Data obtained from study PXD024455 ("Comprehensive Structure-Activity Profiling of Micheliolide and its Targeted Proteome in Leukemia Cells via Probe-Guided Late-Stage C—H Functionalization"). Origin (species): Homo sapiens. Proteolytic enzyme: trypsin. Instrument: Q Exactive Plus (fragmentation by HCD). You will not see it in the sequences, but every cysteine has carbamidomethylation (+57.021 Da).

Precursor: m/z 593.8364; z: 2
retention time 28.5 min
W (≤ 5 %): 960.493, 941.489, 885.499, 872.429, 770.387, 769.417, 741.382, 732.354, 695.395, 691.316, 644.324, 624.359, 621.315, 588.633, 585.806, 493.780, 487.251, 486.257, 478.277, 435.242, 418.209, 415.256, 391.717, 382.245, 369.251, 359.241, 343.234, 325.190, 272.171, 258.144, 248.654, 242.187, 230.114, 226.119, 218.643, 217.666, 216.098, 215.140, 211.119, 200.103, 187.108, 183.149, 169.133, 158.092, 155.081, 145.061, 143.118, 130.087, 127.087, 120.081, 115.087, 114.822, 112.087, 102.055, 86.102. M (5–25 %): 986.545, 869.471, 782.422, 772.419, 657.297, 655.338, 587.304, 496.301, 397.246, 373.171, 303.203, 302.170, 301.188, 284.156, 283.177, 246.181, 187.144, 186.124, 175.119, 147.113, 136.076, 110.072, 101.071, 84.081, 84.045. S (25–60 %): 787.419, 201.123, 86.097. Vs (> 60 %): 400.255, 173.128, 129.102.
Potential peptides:
1. TVTLKEDPGKV (high, 99%)
Mods: none
Monoisotopic mass: 1185.6605 Da
Error: -1.9 ppm
Intensity explained: 63%
Bonds covered: 8 of 10
Protein match: Glutamine--tRNA ligase (QARS1, P47897)
Order not shown by the fragments: T1-V2, K10-V11
Interpreted peaks: [(84.045, "immonium E-H2O"), (84.081, "immonium K-NH3"), (86.097, "immonium L/I"), (102.055, "immonium E"), (127.087, "internal PG-CO"), (155.081, "internal PG"), (173.128, "a2"), (186.124, "internal GK"), (187.144, "internal TL-CO"), (201.123, "b2"), (215.140, "internal TL"), (242.187, "internal LK"), (246.181, "y2"), (258.144, "y5^2+"), (283.177, "internal PGK"), (284.156, "b3-H2O"), (302.170, "b3"), (303.203, "y3"), (343.234, "internal TLK"), (373.171, "internal KED"), (382.245, "y4-H2O"), (397.246, "b4-H2O"), (400.255, "y4"), (415.256, "b4"), (486.257, "internal LKED"), (493.780, "y9^2+"), (644.324, "y6"), (770.387, "b7-NH3"), (772.419, "y7"), (787.419, "b7"), (885.499, "y8"), (941.489, "b9"), (986.545, "y9")]